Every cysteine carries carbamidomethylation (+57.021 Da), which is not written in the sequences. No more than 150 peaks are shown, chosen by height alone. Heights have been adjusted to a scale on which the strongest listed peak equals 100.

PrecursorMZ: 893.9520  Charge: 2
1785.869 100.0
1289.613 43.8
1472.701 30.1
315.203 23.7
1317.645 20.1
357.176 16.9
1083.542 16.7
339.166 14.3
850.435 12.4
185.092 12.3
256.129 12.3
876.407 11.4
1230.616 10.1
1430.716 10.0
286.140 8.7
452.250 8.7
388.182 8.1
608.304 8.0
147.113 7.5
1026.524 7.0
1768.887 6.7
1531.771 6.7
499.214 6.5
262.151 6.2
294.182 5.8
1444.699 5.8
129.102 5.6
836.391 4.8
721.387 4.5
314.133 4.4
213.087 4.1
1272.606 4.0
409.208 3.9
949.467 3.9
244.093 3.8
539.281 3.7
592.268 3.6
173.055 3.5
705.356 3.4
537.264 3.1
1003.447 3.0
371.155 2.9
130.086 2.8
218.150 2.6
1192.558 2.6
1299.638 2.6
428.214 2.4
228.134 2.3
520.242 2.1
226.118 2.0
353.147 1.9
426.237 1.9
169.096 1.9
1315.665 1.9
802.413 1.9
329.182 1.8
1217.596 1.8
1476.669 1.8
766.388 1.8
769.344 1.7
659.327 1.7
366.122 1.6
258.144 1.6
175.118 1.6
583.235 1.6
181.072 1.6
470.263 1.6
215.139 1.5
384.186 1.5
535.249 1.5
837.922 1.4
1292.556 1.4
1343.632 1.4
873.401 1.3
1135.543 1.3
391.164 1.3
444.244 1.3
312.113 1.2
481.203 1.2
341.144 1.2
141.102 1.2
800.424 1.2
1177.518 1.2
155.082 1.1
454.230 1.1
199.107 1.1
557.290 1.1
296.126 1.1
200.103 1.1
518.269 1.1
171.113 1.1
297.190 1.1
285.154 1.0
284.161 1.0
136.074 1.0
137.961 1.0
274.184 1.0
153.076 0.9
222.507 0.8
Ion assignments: 147.113 is y1, 218.150 is y2, 315.203 is y3, 444.244 is y4, 800.424 is y7, 1026.524 is y9, 1083.542 is y10, 1230.616 is y11, 1317.645 is y12, 659.327 is y12++, 1430.716 is y13, 1531.771 is y14, 766.388 is y14++, 185.092 is b2, 256.129 is b3, 357.176 is b4, 470.263 is b5, 557.290 is b6, 1272.606 is b12, 1472.701 is b14, 129.102 is y1-H2O, 130.086 is y1-NH3, 297.190 is y3-H2O, 426.237 is y4-H2O, 1299.638 is y12-H2O, 339.166 is b4-H2O, 452.250 is b5-H2O, 539.281 is b6-H2O, 228.134 is a3, 329.182 is a4, 1444.699 is a14
ID: [+42.0106]-AAATLSFGPEREAEPAK
Estimated confidence: 0.99
Mods: acetylation on the N-terminus | Explained intensity: 42% | Backbone bonds with an ion: 13 of 16 | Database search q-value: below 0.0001 | Protein's organism: Rattus norvegicus | Observed mass: 1785.889 Da | Residues whose order the peaks leave open: A1-A2, P9-E10, R11-E12
Likely also present: DPTGQPGGELMLGGTDSR, 2+, precursor 894.41. Ions: 175.118 is y1, 213.087 is b2, 262.151 is y2, 314.133 is b3, 371.155 is b4, 499.214 is b5, 535.249 is y5, 592.268 is y6, 705.356 is y7, 836.391 is y8, 1135.543 is y11, 1192.558 is y12, 1289.613 is y13

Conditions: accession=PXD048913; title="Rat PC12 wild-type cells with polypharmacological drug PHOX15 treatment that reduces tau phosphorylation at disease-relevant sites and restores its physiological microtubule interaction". Sample source (organism): Rattus norvegicus. The peptides come from proteins digested with trypsin. What were the spectra measured on? Q Exactive.